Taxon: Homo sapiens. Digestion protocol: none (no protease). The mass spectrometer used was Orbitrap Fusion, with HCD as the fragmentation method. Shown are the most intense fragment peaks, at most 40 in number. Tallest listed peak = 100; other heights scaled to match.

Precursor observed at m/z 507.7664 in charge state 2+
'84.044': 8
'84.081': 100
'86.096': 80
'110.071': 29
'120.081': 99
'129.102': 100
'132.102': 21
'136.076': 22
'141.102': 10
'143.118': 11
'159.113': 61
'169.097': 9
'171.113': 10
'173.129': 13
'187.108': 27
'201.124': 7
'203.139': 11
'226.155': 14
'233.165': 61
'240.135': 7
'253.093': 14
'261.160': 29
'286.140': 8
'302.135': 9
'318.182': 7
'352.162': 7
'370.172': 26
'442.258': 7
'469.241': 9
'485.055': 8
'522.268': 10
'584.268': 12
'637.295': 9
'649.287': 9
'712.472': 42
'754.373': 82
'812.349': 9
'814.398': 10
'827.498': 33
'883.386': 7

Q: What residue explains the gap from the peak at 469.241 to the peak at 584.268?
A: Between the peaks lies a gap of 115.027, matching aspartate (D), for which the residue mass is 115.027.

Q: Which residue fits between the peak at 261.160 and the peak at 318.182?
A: For a gap of 57.022, the match is glycine (G), with residue mass 57.021.

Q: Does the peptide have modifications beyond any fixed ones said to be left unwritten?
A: No, there is none to report.

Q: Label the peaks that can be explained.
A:
* 370.172 = y3 +HDV
* 469.241 = y4 +V
* 584.268 = y5 +D
* 754.373 = y7 +GI
* 261.160 = b2 +FL
* 318.182 = b3 +G
* 352.162 = y3-H2O
* 233.165 = a2
* 143.118 = LG-CO internal
* 171.113 = LG internal
* 253.093 = HD internal
* 286.140 = GID internal
* 86.096 = imm L/I
* 110.071 = imm H
* 120.081 = imm F

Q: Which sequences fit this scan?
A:
* FLGIDVHDV	0.99

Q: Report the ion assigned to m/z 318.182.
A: m/z 318.182 corresponds to b3, i.e. the first 3 residues (FLG), charge 1+.